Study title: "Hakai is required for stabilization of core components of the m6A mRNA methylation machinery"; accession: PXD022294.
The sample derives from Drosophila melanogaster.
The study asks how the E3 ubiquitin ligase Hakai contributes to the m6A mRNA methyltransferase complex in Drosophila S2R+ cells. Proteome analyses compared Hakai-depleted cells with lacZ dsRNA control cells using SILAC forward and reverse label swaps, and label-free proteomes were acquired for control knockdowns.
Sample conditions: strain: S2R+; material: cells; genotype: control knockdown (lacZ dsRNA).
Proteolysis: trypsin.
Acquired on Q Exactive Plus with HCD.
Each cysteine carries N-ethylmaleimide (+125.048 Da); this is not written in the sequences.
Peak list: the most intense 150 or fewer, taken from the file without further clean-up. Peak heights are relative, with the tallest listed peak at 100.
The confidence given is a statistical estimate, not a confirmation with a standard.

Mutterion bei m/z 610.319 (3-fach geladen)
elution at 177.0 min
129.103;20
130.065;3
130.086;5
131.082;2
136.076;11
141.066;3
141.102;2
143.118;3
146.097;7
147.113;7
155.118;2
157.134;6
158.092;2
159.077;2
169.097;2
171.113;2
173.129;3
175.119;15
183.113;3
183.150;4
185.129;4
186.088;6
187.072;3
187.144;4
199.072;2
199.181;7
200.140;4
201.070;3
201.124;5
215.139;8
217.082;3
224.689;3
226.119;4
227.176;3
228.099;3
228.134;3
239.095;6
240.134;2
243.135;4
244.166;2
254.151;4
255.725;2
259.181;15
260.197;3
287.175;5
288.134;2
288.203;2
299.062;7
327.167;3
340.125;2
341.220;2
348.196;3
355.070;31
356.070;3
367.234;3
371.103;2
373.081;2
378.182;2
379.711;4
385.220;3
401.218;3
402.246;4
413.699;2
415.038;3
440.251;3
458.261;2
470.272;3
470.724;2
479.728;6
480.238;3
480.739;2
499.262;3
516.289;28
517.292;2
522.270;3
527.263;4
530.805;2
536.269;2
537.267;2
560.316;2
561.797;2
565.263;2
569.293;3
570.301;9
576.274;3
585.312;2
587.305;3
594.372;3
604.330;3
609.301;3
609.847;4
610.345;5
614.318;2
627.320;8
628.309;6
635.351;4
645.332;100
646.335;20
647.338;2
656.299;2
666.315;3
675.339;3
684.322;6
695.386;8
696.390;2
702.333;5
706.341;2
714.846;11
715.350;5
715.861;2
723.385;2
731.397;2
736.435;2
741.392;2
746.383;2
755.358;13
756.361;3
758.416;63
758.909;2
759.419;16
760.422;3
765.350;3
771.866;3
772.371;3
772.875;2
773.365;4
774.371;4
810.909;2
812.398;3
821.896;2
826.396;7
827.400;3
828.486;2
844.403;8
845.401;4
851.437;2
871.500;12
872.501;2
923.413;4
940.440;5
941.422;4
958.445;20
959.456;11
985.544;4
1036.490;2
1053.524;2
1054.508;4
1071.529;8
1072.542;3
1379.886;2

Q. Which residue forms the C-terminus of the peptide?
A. Arginine, written R.

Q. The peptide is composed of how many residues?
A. A total of 16 residues.

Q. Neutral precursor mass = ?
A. That works out to 1827.935 Da: (m/z − 1.00728) × 3.

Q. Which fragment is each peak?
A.
158.092 y1-17
159.077 internal-DA-28
175.119 y1
186.088 internal-AN
187.072 internal-DA
199.072 b2-18
199.181 internal-LI-28
200.140 internal-NL-28
215.139 internal-LE-28
217.082 b2
227.176 internal-LI
228.134 internal-NL
243.135 internal-LE
288.203 y2
327.167 b3-18
341.220 internal-NLI
378.182 b7-18^2
379.711 y6^2
385.220 y3-17
402.246 y3
413.699 b8-18^2
440.251 b4-18
458.261 b4
470.724 b9-18^2
479.728 b9^2
499.262 y4-17
516.289 y4
517.292 y4 iso1
527.263 b10-18^2
536.269 b10^2
569.293 b5-18
587.305 b5
627.320 y5-18
628.309 y5-17
645.332 y5
646.335 y5 iso1
647.338 y5 iso2
684.322 b6-18
702.333 b6
741.392 y6-17
755.358 b7-18
756.361 b7-18 iso1
758.416 y6
759.419 y6 iso1
760.422 y6 iso2
773.365 b7
774.371 b7 iso1
826.396 b8-18
827.400 b8-18 iso1
844.403 b8
845.401 b8 iso1
871.500 y7
872.501 y7 iso1
940.440 b9-18
941.422 b9-17
958.445 b9
959.456 b9 iso1
985.544 y8
1053.524 b10-18
1054.508 b10-17
1071.529 b10
1072.542 b10 iso1

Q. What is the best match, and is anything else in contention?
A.
1) ESKLEDAANLIENNLR: 99%

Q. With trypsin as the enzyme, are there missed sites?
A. 1, namely after K3.

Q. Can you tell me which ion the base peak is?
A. That's y5 at m/z 645.332, in other words the last 5 residues (ENNLR), charge 1+.

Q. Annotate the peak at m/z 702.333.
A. The m/z 702.333 peak is b6, meaning the first 6 residues (ESKLED), charge 1+.

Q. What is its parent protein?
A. Phospholipid-transporting ATPase (ATP8A, B7YZF8), residues 798 to 813; it is shared, with other genes numbering 1.